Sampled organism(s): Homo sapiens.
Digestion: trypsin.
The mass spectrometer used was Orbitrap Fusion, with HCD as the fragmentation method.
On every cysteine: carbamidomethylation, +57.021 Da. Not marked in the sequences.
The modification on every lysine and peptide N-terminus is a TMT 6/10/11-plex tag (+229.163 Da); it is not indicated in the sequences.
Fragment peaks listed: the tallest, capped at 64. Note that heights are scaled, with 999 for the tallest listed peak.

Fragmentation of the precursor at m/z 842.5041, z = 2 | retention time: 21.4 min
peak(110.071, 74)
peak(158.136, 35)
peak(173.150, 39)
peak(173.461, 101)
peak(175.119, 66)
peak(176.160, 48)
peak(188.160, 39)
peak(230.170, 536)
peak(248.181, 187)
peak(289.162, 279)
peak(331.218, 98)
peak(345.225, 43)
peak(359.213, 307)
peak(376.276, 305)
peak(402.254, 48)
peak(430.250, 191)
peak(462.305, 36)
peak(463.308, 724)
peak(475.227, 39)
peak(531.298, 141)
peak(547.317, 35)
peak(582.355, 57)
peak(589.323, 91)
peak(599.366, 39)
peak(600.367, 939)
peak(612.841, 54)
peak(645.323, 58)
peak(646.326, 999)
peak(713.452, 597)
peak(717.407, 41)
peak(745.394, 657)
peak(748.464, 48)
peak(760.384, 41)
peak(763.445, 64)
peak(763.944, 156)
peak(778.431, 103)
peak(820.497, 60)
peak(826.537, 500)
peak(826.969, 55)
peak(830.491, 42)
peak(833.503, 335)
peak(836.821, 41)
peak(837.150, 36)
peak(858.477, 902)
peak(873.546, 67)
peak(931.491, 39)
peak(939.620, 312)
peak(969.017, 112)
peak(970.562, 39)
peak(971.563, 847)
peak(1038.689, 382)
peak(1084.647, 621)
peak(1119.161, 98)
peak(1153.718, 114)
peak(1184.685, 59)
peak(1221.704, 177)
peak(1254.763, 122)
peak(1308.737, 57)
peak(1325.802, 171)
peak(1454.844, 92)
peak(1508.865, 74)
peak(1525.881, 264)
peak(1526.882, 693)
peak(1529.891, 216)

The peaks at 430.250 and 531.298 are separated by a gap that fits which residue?
For a gap of 101.048, the match is threonine (T), with residue mass 101.048.

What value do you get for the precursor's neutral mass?
The m/z less the proton mass (1.00728), all multiplied by 2, is 1682.994 Da.

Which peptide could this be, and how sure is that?
EATDVIIIHSK, confident, 99%

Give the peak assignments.
110.071 -> imm H | 230.170 -> cleaved tag | 331.218 -> a1+ | 359.213 -> b1+ | 376.276 -> y1+ | 402.254 -> a2+ | 430.250 -> b2+ | 463.308 -> y2+ | 531.298 -> b3+ | 582.355 -> y3-H2O+ | 600.367 -> y3+ | 646.326 -> b4+ | 713.452 -> y4+ | 745.394 -> b5+ | 826.537 -> y5+ | 833.503 -> p-H2O++ | 858.477 -> b6+ | 939.620 -> y6+ | 971.563 -> b7+ | 1038.689 -> y7+ | 1084.647 -> b8+ | 1153.718 -> y8+ | 1221.704 -> b9+ | 1254.763 -> y9+ | 1308.737 -> b10+ | 1325.802 -> y10+

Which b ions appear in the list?
b1, b2, b3, b4, b5, b6, b7, b8, b9 and b10.

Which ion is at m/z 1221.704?
Assignment for m/z 1221.704: b9+, i.e. the first 9 residues (EATDVIIIH), charge 1+.